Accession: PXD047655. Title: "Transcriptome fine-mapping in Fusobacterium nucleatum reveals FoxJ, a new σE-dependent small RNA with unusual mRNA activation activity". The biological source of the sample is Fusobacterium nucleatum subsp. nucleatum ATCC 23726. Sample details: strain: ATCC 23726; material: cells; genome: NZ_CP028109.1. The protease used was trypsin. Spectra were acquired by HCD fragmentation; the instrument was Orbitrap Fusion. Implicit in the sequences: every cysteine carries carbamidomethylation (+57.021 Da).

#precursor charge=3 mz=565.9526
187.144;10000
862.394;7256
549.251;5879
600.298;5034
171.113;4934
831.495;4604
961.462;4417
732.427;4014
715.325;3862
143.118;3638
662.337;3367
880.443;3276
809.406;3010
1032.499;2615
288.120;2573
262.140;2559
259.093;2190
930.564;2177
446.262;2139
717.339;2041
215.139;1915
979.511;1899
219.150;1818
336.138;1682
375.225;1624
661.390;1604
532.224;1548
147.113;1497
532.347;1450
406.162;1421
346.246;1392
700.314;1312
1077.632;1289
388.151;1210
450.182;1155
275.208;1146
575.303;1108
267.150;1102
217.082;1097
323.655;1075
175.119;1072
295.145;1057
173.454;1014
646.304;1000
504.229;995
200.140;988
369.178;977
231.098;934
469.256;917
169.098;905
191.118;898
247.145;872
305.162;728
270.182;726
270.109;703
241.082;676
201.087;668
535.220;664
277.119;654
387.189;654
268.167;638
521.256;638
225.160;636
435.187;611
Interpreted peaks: [(147.113, "y1 +K"), (262.140, "y2 +D"), (375.225, "y3 +L"), (446.262, "y4 +A"), (575.303, "y5 +E"), (662.337, "y6 +S"), (809.406, "y7 +F"), (880.443, "y8 +A"), (979.511, "y9 +V"), (336.138, "b3 +MGF"), (549.251, "b5 +VN"), (646.304, "b6 +P"), (717.339, "b7 +A"), (532.224, "b5-NH3"), (700.314, "b7-NH3"), (521.256, "a5"), (268.167, "int. PAV"), (270.109, "int. SEA-H2O"), (288.120, "int. SEA"), (435.187, "int. AFSE")]
Sequence: MGFVNPAVAFSEALDK
Certainty: confident
PTMs: none; Theoretical neutral mass: 1694.8338 Da; Precursor mass error: +1.3 ppm; Share of listed intensity explained: 31%; Cleavages seen: 12 of 15; Neutral mass: 1694.836 Da; Stretches of unproven order: M1-F3, V4-N5
Looks chimeric with: VAVFDMFFR [z=2] - b2 171.113, y1 175.119, b3 270.182, y3 469.256, y4 600.298, y5 715.325, y6 862.394, y7 961.462, y8 1032.499